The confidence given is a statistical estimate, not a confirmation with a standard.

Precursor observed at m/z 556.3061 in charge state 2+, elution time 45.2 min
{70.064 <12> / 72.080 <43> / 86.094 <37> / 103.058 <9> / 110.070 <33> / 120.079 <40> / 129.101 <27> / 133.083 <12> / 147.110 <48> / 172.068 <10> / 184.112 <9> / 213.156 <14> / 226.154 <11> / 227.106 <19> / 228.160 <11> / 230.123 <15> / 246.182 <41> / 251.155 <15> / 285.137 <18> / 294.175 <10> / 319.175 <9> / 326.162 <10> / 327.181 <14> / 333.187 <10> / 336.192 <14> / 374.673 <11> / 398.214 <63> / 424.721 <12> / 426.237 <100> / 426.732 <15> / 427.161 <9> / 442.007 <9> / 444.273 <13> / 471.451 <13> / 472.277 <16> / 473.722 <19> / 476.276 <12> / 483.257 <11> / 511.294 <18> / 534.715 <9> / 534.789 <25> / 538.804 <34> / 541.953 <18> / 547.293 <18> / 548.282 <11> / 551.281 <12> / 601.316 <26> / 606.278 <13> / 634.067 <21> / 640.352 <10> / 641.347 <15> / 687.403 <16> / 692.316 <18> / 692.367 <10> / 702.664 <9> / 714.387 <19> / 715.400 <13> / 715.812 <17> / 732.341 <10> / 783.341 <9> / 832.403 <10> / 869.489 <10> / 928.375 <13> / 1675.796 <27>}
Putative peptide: LFHIEPEVK, 90%
Mods: none
Elemental formula: C53H82N12O14
Calculated monoisotopic mass: 1110.6073 Da
Precursor error: -8.7 ppm
Cleavages seen: 6 of 8
Protein: Protein disulfide-isomerase (L484_007658, W9RV77)
Precursor neutral mass: 1110.598 Da
Residues whose order the peaks leave open: L1-F2, P6-E7
Peak identities:
426.237 → y7++
398.214 → b3
147.110 → y1
72.080 → imm V
246.182 → y2
120.079 → imm F
86.094 → imm L/I
110.070 → imm H
129.101 → y1-H2O
601.316 → y5
511.294 → b4
285.137 → internal FH
472.277 → y4
70.064 → imm P
424.721 → b7-H2O++
483.257 → b8++
640.352 → b5

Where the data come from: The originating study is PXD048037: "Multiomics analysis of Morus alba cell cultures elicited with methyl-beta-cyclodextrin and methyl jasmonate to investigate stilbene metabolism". The material is from Morus alba. The protein sample was treated with trypsin for digestion. Instrument = 6550 iFunnel Q-TOF LC/MS; fragmentation = CID.